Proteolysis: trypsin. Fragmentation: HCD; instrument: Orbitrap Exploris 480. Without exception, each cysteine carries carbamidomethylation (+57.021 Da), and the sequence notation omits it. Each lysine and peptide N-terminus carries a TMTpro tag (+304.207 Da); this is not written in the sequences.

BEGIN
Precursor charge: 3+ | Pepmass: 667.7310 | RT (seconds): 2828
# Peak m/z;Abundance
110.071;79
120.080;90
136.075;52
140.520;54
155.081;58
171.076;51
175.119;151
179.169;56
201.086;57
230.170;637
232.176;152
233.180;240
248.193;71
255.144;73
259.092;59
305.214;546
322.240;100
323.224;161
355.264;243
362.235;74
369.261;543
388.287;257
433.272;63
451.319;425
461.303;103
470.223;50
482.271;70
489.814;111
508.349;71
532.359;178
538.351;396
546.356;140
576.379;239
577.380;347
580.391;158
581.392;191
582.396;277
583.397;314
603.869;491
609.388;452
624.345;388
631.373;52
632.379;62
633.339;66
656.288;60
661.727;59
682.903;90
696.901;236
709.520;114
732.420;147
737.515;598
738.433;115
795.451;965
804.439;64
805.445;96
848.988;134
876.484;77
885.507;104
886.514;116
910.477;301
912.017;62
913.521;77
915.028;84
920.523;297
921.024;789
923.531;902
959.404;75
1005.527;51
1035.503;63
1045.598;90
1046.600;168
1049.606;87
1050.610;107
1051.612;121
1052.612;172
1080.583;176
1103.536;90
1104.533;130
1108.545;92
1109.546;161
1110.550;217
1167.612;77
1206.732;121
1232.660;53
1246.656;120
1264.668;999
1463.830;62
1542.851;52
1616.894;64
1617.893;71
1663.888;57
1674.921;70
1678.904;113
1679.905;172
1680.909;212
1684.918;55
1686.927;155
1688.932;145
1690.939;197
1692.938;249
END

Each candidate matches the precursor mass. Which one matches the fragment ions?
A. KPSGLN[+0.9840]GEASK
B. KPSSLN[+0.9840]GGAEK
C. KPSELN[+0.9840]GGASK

Chosen: A (KPSGLN[+0.9840]GEASK). Totals of matched b and y ions: 20 for A, 7 for B and 12 for C.

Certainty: 99%
Ions assigned:
305.214 intact tag
369.261 b1 2+
451.319 y1
461.303 b3 2+
470.223 int(PSGLN[+0.9840])
489.814 b4 2+
538.351 y2
546.356 b5 2+
603.869 b6 2+
609.388 y3
632.379 b7 2+
661.727 parent-H2O 3+
696.901 b8 2+
709.520 a1
732.420 b9 2+
737.515 b1
738.433 y4
795.451 y5
910.477 y6
1080.583 y8
1167.612 y9
1206.732 b6
1246.656 y10-H2O
1264.668 y10
1463.830 b9